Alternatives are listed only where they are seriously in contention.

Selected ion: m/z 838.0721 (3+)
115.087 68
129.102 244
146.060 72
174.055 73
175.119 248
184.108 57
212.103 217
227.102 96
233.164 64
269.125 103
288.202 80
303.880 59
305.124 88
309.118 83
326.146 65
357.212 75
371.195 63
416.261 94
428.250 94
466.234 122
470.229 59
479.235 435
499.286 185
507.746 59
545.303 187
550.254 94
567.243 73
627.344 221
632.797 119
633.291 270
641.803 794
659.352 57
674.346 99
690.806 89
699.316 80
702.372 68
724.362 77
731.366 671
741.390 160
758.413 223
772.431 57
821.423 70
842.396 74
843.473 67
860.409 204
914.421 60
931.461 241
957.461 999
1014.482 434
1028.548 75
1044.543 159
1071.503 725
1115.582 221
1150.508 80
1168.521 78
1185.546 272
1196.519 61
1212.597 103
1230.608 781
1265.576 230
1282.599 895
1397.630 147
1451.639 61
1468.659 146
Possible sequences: {"KIDAAQNW[Trp->Kynurenin]LADPNGGPEGEEQIR": 0.90}
Molecular formula: C106H166N32O39
Bond coverage: 20 of 22
Species: Homo sapiens
Residues whose order the peaks leave open: K1-D3
Labelled peaks:
115.087 68 unknown
129.102 244 unknown
146.060 72 unknown
174.055 73 unknown
175.119 248 y1
184.108 57 int(PN-CO)
212.103 217 int(PN)
227.102 96 int(PE)
233.164 64 unknown
269.125 103 int(PNG)
288.202 80 y2
303.880 59 unknown
305.124 88 int(NW[Trp->Kynurenin])
309.118 83 unknown
326.146 65 int(PNGG)
357.212 75 b3
371.195 63 b7²⁺
416.261 94 y3
428.250 94 b4
466.234 122 b8²⁺
470.229 59 y8-H2O²⁺
479.235 435 y8²⁺
499.286 185 b5
507.746 59 y9²⁺
545.303 187 y4
550.254 94 unknown
567.243 73 unknown
627.344 221 b6
632.797 119 y12-H2O²⁺
633.291 270 y12-NH3²⁺
641.803 794 y12²⁺
659.352 57 unknown
674.346 99 y5
690.806 89 y13-NH3²⁺
699.316 80 y13²⁺
702.372 68 unknown
724.362 77 b7-NH3
731.366 671 y6
741.390 160 b7
758.413 223 unknown
772.431 57 unknown
821.423 70 unknown
842.396 74 y7-H2O
843.473 67 unknown
860.409 204 y7
914.421 60 unknown
931.461 241 b8
957.461 999 y8
1014.482 434 y9
1028.548 75 unknown
1044.543 159 b9
1071.503 725 y10
1115.582 221 b10
1150.508 80 unknown
1168.521 78 y11-NH3
1185.546 272 y11
1196.519 61 unknown
1212.597 103 b11-H2O
1230.608 781 b11
1265.576 230 y12-NH3
1282.599 895 y12
1397.630 147 y13
1451.639 61 y14-NH3
1468.659 146 y14

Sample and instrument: Biological source: Homo sapiens. The sample: material: right atrium biopsy; clinical group: mitral valve regurgitation; fraction: 3. Proteins were cut into peptides with trypsin. MS instrument: Q Exactive | fragmentation: HCD.